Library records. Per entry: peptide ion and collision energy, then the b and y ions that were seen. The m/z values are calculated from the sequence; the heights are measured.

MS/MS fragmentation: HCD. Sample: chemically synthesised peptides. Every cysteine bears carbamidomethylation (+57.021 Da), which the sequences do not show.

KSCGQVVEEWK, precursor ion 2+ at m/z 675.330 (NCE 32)
147.113: 634 [y1]
216.134: 148 [b2]
333.192: 999 [y2]
376.165: 54 [b3]
462.235: 202 [y3]
561.245: 189 [b5]
591.277: 405 [y4]
660.313: 283 [b6]
690.346: 324 [y5]
759.382: 310 [b7]
789.414: 135 [y6]
888.424: 378 [b8]
917.473: 54 [y7]
974.494: 310 [y8]
1017.467: 729 [b9]
1134.525: 270 [y9]
1203.546: 216 [b10]
1221.557: 675 [y10]

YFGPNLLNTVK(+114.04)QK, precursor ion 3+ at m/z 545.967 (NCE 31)
147.113: 90 [y1]
275.171: 140 [y2]
308.692: 20 [y4(2+)]
311.139: 200 [b2]
359.216: 30 [y5(2+)]
368.160: 60 [b3]
416.238: 30 [y6(2+)]
472.780: 20 [y7(2+)]
517.309: 779 [y3]
579.256: 260 [b5]
586.343: 10 [y9(2+)]
616.378: 360 [y4]
634.870: 160 [y10(2+)]
663.380: 250 [y11(2+)]
681.364: 70 [b11(2+)]
692.340: 519 [b6]
717.425: 420 [y5]
736.915: 90 [y12(2+)]
805.424: 50 [b7]
831.468: 999 [y6]
919.467: 30 [b8]
944.552: 290 [y7]
1020.515: 20 [b9]
1057.636: 70 [y8]
1171.679: 40 [y9]

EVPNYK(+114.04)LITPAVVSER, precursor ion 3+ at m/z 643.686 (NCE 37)
175.119: 190 [y1]
229.118: 70 [b2]
304.162: 30 [y2]
379.214: 180 [y7(2+)]
391.194: 150 [y3]
429.738: 20 [y8(2+)]
490.262: 310 [y4]
589.330: 380 [y5]
660.367: 370 [y6]
757.420: 999 [y7]
858.468: 350 [y8]
900.504: 10 [y15(2+)]
958.499: 10 [b7]
971.552: 190 [y9]
1084.636: 160 [y10]
1326.774: 40 [y11]
1489.837: 10 [y12]

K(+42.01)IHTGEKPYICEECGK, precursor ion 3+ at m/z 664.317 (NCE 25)
147.113: 40 [y1]
284.197: 170 [b2]
364.165: 80 [y3]
418.735: 60 [b7(2+)]
421.256: 150 [b3]
467.261: 50 [b8(2+)]
548.793: 180 [b9(2+)]
578.244: 599 [y9(2+)]
605.335: 360 [b10(2+)]
708.367: 150 [b6]
735.324: 200 [y12(2+)]
782.281: 400 [y6]
785.847: 400 [y13(2+)]
814.393: 70 [b13(2+)]
836.462: 310 [b7]
854.377: 999 [y14(2+)]
894.408: 90 [b14(2+)]
895.365: 290 [y7]
922.919: 70 [b15(2+)]
1058.428: 70 [y8]
1155.481: 170 [y9]

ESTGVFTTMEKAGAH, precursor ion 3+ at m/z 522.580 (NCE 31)
156.077: 829 [y1]
217.082: 70 [b2]
227.114: 70 [y2]
242.137: 10 [y5(2+)]
284.135: 50 [y3]
355.172: 100 [y4]
372.179: 80 [y7(2+)]
422.703: 270 [y8(2+)]
473.227: 380 [y9(2+)]
483.267: 110 [y5]
546.761: 999 [y10(2+)]
596.295: 210 [y11(2+)]
612.310: 160 [y6]
624.806: 320 [y12(2+)]
675.330: 110 [y13(2+)]
743.350: 200 [y7]
844.398: 300 [y8]
945.446: 170 [y9]
1092.514: 70 [y10]

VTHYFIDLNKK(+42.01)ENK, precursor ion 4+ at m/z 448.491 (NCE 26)
147.113: 140 [y1]
201.123: 170 [b2]
261.156: 120 [y2]
338.182: 80 [b3]
344.703: 50 [y5(2+)]
401.725: 110 [y6(2+)]
458.267: 260 [y7(2+)]
501.246: 140 [b4]
515.780: 769 [y8(2+)]
530.947: 210 [y12(3+)]
560.304: 150 [y4]
564.630: 999 [y13(3+)]
572.322: 260 [y9(2+)]
616.327: 30 [b10(2+)]
645.856: 160 [y10(2+)]
648.314: 270 [b5]
688.399: 40 [y5]
727.388: 380 [y11(2+)]
761.398: 30 [b6]
802.442: 110 [y6]
876.425: 40 [b7]

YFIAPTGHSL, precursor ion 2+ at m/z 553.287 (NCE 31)
110.071: 50 [immonium H]
132.102: 20 [y1]
219.134: 20 [y2]
306.161: 180 [y6(2+)]
311.139: 909 [b2]
341.680: 20 [y7(2+)]
356.193: 140 [y3]
413.214: 120 [y4]
424.223: 180 [b3]
495.260: 30 [b4]
514.262: 100 [y5]
611.315: 999 [y6]
682.352: 609 [y7]
795.436: 360 [y8]
942.504: 60 [y9]

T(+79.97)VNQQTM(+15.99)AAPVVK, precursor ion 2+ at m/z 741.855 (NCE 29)
147.113: 200 [y1]
246.181: 230 [y2]
345.250: 40 [y3]
442.302: 999 [y4]
480.763: 20 [y9(2+)]
513.340: 190 [y5]
544.792: 140 [y10(2+)]
584.377: 160 [y6]
601.814: 140 [y11(2+)]
731.412: 140 [y7]
832.460: 350 [y8]
960.518: 210 [y9]
1088.577: 220 [y10]
1202.620: 80 [y11]
1301.688: 30 [y12]

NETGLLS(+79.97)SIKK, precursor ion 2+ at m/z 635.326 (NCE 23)
147.113: 170 [y1]
244.093: 779 [b2]
275.208: 150 [y2]
345.140: 170 [b3]
388.292: 80 [y3]
402.162: 70 [b4]
513.783: 200 [y9(2+)]
515.246: 200 [b5]
628.330: 110 [b6]
642.322: 210 [y5]
755.406: 410 [y6]
868.490: 140 [y7]
925.512: 509 [y8]
1026.559: 999 [y9]

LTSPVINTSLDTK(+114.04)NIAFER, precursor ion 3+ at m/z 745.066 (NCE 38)
175.119: 669 [y1]
215.139: 440 [b2]
226.119: 180 [y3(2+)]
304.162: 130 [y2]
451.230: 350 [y3]
522.267: 919 [y4]
635.351: 430 [y5]
749.394: 999 [y6]
868.452: 90 [y14(2+)]
991.532: 220 [y7]
1092.580: 549 [y8]
1207.607: 519 [y9]
1320.691: 180 [y10]
1407.723: 270 [y11]
1508.770: 230 [y12]
1622.813: 330 [y13]

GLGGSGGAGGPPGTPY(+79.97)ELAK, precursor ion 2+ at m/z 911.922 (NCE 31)
147.113: 110 [y1]
171.113: 40 [b2]
218.150: 140 [y2]
228.134: 20 [b3]
285.156: 20 [b4]
331.234: 80 [y3]
372.188: 50 [b5]
460.277: 60 [y4]
557.268: 70 [b8]
576.770: 300 [y10(2+)]
605.281: 20 [y11(2+)]
614.289: 20 [b9]
671.311: 120 [b10]
697.821: 20 [y14(2+)]
703.306: 60 [y5]
726.332: 60 [y15(2+)]
768.363: 20 [b11]
798.359: 50 [y17(2+)]
800.359: 999 [y6]
826.869: 80 [y18(2+)]
901.407: 110 [y7]
922.438: 20 [b13]
958.428: 230 [y8]
1023.485: 110 [b14]
1055.481: 450 [y9]
1152.534: 969 [y10]
1209.555: 340 [y11]
1266.577: 639 [y12]
1337.614: 120 [y13]
1394.635: 90 [y14]
1451.657: 100 [y15]

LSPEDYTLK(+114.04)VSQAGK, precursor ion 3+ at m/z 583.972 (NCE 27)
147.113: 20 [y1]
201.123: 280 [b2]
204.134: 60 [y2]
275.171: 70 [y3]
403.230: 40 [y4]
416.238: 120 [y7(2+)]
472.780: 50 [y8(2+)]
490.262: 280 [y5]
523.304: 10 [y9(2+)]
589.330: 350 [y6]
604.835: 20 [y10(2+)]
662.349: 40 [y11(2+)]
726.870: 40 [y12(2+)]
775.396: 999 [y13(2+)]
806.357: 20 [b7]
818.912: 150 [y14(2+)]
831.468: 150 [y7]
944.552: 60 [y8]
1045.600: 60 [y9]
1208.663: 20 [y10]
1323.690: 40 [y11]
1452.733: 10 [y12]

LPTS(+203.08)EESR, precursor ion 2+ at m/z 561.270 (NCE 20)
175.119: 20 [y1]
211.144: 250 [b2]
262.151: 400 [y2]
312.192: 90 [b3]
391.194: 60 [y3]
456.201: 80 [y6(2+)]
504.728: 999 [y7(2+)]
520.236: 30 [y4]
602.303: 20 [b4]
810.348: 70 [y5]
860.388: 180 [b6]
911.395: 280 [y6]
1008.448: 60 [y7]